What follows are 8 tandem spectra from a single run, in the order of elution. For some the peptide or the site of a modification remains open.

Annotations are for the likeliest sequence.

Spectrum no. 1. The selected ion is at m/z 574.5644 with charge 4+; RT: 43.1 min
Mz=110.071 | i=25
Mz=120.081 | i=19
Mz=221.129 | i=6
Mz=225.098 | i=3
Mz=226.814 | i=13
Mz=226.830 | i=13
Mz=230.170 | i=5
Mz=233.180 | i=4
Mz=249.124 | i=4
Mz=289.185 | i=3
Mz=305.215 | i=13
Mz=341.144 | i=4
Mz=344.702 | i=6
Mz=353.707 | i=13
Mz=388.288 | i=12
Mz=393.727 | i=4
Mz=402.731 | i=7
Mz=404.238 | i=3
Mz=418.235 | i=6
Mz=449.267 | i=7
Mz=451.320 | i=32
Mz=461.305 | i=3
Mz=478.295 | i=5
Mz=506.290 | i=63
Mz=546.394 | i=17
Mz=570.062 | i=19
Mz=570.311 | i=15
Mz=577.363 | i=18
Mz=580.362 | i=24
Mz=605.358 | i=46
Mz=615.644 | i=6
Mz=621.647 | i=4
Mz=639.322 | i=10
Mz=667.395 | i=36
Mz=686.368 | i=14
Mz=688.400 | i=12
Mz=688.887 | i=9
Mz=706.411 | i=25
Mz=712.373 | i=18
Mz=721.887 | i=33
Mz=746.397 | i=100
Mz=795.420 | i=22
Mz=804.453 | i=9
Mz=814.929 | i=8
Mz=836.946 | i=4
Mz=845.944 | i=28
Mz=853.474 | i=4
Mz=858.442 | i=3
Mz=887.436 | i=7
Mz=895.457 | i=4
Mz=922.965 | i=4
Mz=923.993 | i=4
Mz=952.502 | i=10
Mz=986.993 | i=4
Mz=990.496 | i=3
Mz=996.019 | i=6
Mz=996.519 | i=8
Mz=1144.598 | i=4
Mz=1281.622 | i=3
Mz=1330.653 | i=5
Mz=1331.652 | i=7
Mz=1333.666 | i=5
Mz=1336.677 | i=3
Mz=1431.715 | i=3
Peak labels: 451.32 is y1 +K(tmtpro); 580.36 is y2 +Q(deam); 667.40 is y3 +S; 804.45 is y4 +H; 402.73 is y4(2+); 1144.60 is y7 +PQD; 686.37 is y9(2+) +AR; 721.89 is y10(2+) +A; 795.42 is y11(2+) +F; 845.94 is y12(2+) +T; 923.99 is y14(2+) +GV; 952.50 is y15(2+) +G; 449.27 is b2 +(tmtpro)-SG; 506.29 is b3 +G; 605.36 is b4 +V; 706.41 is b5 +T; 853.47 is b6 +F; 688.89 is b11(2+); 746.40 is b12(2+) +D; 814.93 is b13(2+) +H; 858.44 is b14(2+) +S; 922.97 is b15(2+) +Q(deam); 615.64 is b15(3+); 393.73 is y4-H2O(2+); 836.95 is y12-H2O(2+); 688.40 is b5-H2O; 478.30 is a3; 577.36 is a4; 570.06 is precursor-H2O(4+); 570.31 is precursor-NH3(4+); 221.13 is internal-TF-CO; 225.10 is internal-HS; 249.12 is internal-TF; 341.14 is internal-PQD; 110.07 is Imm-H; 120.08 is Imm-F; 305.22 is whole tag
Interpretation: (tmtpro)-SGGVTFAARPQDHSQ(deam)K(tmtpro)
Confidence in the match: 0.99
Next best: n/a
Calculated monoisotopic mass: 2294.2264 Da
Mass error: +0.9 ppm
Observed mass: 2294.228 Da

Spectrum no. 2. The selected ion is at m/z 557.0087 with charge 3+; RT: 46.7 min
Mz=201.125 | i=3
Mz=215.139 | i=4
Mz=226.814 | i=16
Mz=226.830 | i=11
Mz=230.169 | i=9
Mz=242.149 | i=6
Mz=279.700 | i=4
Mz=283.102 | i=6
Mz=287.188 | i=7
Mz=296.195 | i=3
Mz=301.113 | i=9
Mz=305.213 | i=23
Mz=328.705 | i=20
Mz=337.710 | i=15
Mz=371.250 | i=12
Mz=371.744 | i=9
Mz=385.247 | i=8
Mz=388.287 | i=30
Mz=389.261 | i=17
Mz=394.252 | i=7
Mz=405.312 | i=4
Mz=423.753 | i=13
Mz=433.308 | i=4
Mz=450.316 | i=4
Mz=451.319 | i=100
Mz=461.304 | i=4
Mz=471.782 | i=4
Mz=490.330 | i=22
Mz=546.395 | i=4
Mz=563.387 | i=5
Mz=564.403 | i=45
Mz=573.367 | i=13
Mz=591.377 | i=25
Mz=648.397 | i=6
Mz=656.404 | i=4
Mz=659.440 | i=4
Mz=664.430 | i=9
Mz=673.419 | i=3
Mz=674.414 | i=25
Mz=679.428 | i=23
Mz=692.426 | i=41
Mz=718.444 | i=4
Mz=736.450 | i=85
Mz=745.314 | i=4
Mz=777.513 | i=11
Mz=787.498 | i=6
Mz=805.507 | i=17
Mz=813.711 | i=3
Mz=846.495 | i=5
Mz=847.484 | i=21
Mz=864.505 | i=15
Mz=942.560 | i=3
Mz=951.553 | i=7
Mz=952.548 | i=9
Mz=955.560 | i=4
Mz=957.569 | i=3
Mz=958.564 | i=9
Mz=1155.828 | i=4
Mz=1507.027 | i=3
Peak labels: 451.32 is y1 +K(tmtpro); 564.40 is y2 +L; 679.43 is y3 +D; 736.45 is y4 +G; 864.51 is y5 +Q; 490.33 is b2 +K(tmtpro)G; 591.38 is b3 +T; 296.20 is b3(2+); 692.43 is b4 +T; 805.51 is b5 +L; 433.31 is y1-H2O; 546.40 is y2-H2O; 718.44 is y4-H2O; 846.50 is y5-H2O; 847.48 is y5-NH3; 423.75 is y5-H2O(2+); 573.37 is b3-H2O; 287.19 is b3-H2O(2+); 674.41 is b4-H2O; 337.71 is b4-H2O(2+); 787.50 is b5-H2O; 394.25 is b5-H2O(2+); 405.31 is a1; 563.39 is a3; 664.43 is a4; 777.51 is a5; 215.14 is internal-TL; 242.15 is internal-LQ; 301.11 is internal-QGD; 305.21 is whole tag
Interpretation: K(tmtpro)GTTLQGDLK(tmtpro)
Confidence in the match: 0.90
Next best: (tmtpro)-KGTTLQGDLK(tmtpro) 0.10
Calculated monoisotopic mass: 1668.0067 Da
Mass error: -1.5 ppm
Observed mass: 1668.004 Da

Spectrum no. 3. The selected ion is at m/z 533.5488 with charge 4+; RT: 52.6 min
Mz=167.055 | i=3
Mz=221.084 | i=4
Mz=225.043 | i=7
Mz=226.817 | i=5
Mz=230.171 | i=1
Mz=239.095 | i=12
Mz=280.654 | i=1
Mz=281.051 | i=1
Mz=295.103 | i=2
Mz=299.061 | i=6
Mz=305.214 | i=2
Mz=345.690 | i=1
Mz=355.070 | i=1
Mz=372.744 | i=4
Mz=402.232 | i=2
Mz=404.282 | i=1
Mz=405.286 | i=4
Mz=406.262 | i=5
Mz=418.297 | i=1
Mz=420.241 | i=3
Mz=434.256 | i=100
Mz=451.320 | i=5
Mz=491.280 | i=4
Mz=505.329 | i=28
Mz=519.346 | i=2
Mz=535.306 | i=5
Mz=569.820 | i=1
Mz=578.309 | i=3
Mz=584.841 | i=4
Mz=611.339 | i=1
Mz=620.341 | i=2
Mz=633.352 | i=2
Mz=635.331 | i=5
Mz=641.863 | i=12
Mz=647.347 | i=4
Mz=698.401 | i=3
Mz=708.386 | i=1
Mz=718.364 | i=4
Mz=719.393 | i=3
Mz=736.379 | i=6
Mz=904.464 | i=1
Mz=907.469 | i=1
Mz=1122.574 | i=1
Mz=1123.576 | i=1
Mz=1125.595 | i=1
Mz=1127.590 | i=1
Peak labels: 372.74 is y3(2+) +HK(tmtpro)R; 535.31 is y6(2+) +D(-h2o)ID; 584.84 is y7(2+) +V; 641.86 is y8(2+) +N; 698.40 is y9(2+) +I; 420.24 is b1 +(tmtpro)-D; 491.28 is b2 +A; 578.31 is b3 +S; 635.33 is b4 +G; 736.38 is b5 +T; 633.35 is y8-NH3(2+); 718.36 is b5-H2O; 708.39 is a5; 305.21 is whole tag
Interpretation: (tmtpro)-DASGTINVD(-h2o)IDHK(tmtpro)R
Confidence in the match: 0.45
Next best: (tmtpro)-DASGTINVDID(-h2o)HK(tmtpro)R 0.45
Observed mass: 2130.166 Da

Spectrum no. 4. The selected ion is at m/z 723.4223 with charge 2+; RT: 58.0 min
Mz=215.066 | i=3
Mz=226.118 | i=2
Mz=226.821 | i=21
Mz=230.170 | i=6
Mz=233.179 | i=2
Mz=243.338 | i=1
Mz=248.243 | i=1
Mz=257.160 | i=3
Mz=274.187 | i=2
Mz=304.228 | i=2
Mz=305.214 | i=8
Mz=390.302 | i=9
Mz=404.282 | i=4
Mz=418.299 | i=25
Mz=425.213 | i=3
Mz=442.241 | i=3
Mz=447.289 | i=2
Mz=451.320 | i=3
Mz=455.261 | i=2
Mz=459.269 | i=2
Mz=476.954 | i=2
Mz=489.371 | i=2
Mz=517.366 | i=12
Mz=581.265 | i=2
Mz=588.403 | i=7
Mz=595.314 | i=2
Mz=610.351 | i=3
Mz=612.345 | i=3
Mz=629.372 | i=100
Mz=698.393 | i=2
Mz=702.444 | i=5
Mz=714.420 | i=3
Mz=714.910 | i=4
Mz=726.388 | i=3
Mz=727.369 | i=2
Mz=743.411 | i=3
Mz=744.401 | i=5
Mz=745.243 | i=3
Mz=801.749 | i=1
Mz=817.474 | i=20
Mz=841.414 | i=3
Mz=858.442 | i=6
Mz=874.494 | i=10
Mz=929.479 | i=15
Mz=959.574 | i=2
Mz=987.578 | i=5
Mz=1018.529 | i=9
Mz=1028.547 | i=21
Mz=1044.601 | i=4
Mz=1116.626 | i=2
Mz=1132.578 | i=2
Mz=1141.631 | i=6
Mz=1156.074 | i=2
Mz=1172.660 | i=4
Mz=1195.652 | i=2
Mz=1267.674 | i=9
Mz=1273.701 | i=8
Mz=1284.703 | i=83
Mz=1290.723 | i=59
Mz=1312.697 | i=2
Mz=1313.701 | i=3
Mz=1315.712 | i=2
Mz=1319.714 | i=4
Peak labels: 274.19 is y2 +VR; 459.27 is y4 +GQ; 629.37 is y6 +GL; 744.40 is y7 +N(deam); 858.44 is y8 +N; 929.48 is y9 +A; 1028.55 is y10 +V; 418.30 is b1 +(tmtpro)-L; 517.37 is b2 +V; 588.40 is b3 +A; 702.44 is b4 +N; 817.47 is b5 +N(deam); 874.49 is b6 +G; 987.58 is b7 +L; 1044.60 is b8 +G; 1172.66 is b9 +Q; 257.16 is y2-NH3; 442.24 is y4-NH3; 612.35 is y6-NH3; 727.37 is y7-NH3; 841.41 is y8-NH3; 390.30 is a1; 489.37 is a2; 714.42 is precursor-H2O(2+); 714.91 is precursor-NH3(2+); 305.21 is whole tag
Interpretation: (tmtpro)-LVANN(deam)GLGQVR
Confidence in the match: 0.99
Next best: n/a
Calculated monoisotopic mass: 1444.8323 Da
Mass error: -1.5 ppm
Observed mass: 1444.830 Da

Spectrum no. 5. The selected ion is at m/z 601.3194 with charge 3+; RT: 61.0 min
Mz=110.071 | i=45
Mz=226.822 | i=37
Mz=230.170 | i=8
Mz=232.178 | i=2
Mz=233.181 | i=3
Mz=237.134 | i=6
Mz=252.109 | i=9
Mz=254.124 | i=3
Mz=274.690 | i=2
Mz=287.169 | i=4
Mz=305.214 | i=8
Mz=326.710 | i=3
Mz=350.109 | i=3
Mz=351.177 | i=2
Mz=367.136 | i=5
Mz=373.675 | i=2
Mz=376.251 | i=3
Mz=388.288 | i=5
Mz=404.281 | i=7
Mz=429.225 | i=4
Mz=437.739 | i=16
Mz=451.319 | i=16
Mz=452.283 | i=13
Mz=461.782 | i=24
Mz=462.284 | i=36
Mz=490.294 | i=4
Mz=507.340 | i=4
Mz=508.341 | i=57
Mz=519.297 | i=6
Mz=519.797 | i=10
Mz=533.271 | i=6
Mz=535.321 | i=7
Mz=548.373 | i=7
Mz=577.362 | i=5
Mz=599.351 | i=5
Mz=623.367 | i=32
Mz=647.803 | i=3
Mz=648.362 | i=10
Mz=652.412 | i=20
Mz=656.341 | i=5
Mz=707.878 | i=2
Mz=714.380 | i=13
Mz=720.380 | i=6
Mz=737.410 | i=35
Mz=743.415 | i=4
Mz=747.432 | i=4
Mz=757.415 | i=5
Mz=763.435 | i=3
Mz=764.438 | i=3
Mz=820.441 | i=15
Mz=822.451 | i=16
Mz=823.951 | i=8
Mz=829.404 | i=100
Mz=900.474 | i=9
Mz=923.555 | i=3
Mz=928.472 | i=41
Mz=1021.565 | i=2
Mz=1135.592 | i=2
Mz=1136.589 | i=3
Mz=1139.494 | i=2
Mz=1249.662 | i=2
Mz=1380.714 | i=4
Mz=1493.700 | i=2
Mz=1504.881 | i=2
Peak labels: 451.32 is y1 +K(tmtpro); 508.34 is y2 +G; 623.37 is y3 +N(deam); 737.41 is y4 +N; 437.74 is y5(2+) +H; 452.28 is b1 +(tmtpro)-F; 599.35 is b2 +F; 714.38 is b3 +D; 829.40 is b4 +D; 928.47 is b5 +V; 533.27 is b6(2+) +H; 647.80 is b8(2+) +NN(deam); 720.38 is y4-NH3; 429.23 is y5-NH3(2+); 900.47 is a5; 237.13 is internal-VH; 252.11 is internal-HN; 351.18 is internal-VHN; 367.14 is internal-HNN(deam); 110.07 is Imm-H; 305.21 is whole tag
Interpretation: (tmtpro)-FFDDVHNN(deam)GK(tmtpro)
Confidence in the match: 0.99
Next best: n/a
Calculated monoisotopic mass: 1800.9292 Da
Mass error: +4.0 ppm
Observed mass: 1800.936 Da

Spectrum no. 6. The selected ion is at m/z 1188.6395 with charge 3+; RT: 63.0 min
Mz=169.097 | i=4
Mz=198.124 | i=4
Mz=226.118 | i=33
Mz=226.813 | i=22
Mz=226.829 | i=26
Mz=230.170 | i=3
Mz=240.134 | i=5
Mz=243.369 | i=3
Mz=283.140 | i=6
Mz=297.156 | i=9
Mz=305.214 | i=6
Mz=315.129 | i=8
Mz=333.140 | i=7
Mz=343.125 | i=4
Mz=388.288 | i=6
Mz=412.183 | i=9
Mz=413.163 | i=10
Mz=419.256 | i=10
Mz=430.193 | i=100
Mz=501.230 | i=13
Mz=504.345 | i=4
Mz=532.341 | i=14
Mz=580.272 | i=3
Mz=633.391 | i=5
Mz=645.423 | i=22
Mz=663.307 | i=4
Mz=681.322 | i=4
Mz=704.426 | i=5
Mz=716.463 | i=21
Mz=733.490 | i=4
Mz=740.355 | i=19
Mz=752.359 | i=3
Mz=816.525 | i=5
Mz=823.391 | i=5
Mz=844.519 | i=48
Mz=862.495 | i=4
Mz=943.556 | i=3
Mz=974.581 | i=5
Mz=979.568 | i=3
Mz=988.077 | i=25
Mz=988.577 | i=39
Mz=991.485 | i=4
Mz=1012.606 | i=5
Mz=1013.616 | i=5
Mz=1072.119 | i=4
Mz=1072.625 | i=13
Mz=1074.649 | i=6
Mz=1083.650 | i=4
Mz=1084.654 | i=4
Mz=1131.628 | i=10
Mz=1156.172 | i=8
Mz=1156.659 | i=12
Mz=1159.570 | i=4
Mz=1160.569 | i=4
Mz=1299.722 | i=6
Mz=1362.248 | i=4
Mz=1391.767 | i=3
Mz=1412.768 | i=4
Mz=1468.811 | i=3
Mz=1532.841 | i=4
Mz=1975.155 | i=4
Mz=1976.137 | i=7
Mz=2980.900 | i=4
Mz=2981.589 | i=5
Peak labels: 333.14 is y3 +QGE; 430.19 is y4 +P; 501.23 is y5 +A; 740.36 is y8 +PAA; 419.26 is b1 +(tmtpro)-N; 532.34 is b2 +L; 645.42 is b3 +L; 716.46 is b4 +A; 844.52 is b5 +Q; 1012.61 is b7 +PA; 1083.65 is b8 +A; 1975.16 is b14; 988.08 is b14(2+); 1072.12 is b16(2+) +PA; 1156.17 is b18(2+) +PA; 315.13 is y3-H2O; 412.18 is y4-H2O; 413.16 is y4-NH3; 823.39 is y9-H2O; 979.57 is b14-NH3(2+); 504.35 is a2; 816.53 is a5; 169.10 is internal-PA; 198.12 is internal-QP-CO; 226.12 is internal-QP; 240.13 is internal-PAA; 283.14 is internal-PQG; 297.16 is internal-AQP; 580.27 is internal-PAPQAD; 633.39 is internal-EAK(tmtpro); 305.21 is whole tag; 988.58 is b14(2+) 13C; 1013.62 is b7 13C; 1072.63 is b16(2+) 13C; 1084.65 is b8 13C
Interpretation: (tmtpro)-NLLAQPAAGTTEAK(tmtpro)PAPAPQADTPAAAPQGE via the M+1 peak
Confidence in the match: 0.85
Next best: n/a
Calculated monoisotopic mass: 3561.8924 Da
Observed mass: 3562.897 Da (M+1 peak)

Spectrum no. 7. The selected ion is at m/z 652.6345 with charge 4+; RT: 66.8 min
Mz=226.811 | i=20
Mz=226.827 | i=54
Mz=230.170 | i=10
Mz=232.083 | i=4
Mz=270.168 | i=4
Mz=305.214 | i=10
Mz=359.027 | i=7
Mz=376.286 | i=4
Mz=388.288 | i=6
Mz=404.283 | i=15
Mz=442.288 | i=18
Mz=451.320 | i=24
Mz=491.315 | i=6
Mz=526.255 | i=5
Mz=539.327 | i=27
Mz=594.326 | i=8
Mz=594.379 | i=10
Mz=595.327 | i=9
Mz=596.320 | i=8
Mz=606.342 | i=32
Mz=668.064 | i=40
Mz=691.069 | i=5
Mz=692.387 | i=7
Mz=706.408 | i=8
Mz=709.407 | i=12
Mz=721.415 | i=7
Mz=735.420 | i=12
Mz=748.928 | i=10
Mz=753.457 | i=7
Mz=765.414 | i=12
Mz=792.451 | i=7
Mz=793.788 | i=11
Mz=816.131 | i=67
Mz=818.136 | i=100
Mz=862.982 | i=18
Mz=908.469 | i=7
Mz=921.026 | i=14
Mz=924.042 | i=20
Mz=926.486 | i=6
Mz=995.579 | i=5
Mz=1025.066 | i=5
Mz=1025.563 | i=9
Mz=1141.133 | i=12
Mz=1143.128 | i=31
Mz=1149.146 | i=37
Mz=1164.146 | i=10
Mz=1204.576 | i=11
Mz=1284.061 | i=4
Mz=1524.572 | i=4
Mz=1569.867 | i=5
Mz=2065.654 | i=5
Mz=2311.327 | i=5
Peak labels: 442.29 is y4(2+); 668.06 is y11(3+); 706.41 is y12(3+) +N(deam); 735.42 is y13(3+) +S; 404.28 is b1 +(tmtpro)-V; 491.32 is b2 +S; 606.34 is b3 +N(deam); 692.39 is b7(2+); 748.93 is b8(2+) +L; 862.98 is b10(2+) +VE; 753.46 is y3-NH3; 995.58 is y5-NH3; 376.29 is a1; 305.21 is whole tag
Interpretation: (tmtpro)-VSN(deam)K(tmtpro)EESLVEIYK(tmtpro)R
Confidence in the match: 0.98
Next best: n/a
Calculated monoisotopic mass: 2606.5101 Da
Mass error: -0.5 ppm
Observed mass: 2606.509 Da

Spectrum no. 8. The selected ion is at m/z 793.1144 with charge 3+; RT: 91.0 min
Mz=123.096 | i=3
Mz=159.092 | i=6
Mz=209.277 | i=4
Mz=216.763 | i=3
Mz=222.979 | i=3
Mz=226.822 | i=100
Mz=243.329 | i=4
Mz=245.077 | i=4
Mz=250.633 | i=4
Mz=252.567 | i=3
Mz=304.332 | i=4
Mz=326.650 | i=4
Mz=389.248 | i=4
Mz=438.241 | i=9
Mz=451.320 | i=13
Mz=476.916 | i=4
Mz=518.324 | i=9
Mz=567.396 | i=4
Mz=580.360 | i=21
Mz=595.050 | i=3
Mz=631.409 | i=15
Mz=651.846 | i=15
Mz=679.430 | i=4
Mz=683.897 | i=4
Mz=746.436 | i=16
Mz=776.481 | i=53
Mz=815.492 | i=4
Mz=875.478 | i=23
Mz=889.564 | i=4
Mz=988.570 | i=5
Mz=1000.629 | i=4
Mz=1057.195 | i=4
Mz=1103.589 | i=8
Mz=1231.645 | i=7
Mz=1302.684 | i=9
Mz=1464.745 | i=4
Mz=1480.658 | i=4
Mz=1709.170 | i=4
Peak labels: 451.32 is y1 +K(tmtpro); 580.36 is y2 +E; 679.43 is y3 +V; 776.48 is y4 +P; 889.56 is y5 +L; 518.32 is b2 +(tmtpro)-NV; 631.41 is b3 +L; 746.44 is b4 +D; 875.48 is b5 +E; 988.57 is b6 +L; 1103.59 is b7 +D; 1231.65 is b8 +Q; 1302.68 is b9 +A; 245.08 is internal-DE; 159.09 is Imm-W
Interpretation: (tmtpro)-NVLDELDQAWLPVEK(tmtpro)
Confidence in the match: 0.99
Next best: n/a
Calculated monoisotopic mass: 2376.3186 Da
Mass error: +1.2 ppm
Observed mass: 2376.321 Da

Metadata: Cleaved with trypsin. What were the spectra measured on? Orbitrap Fusion Lumos.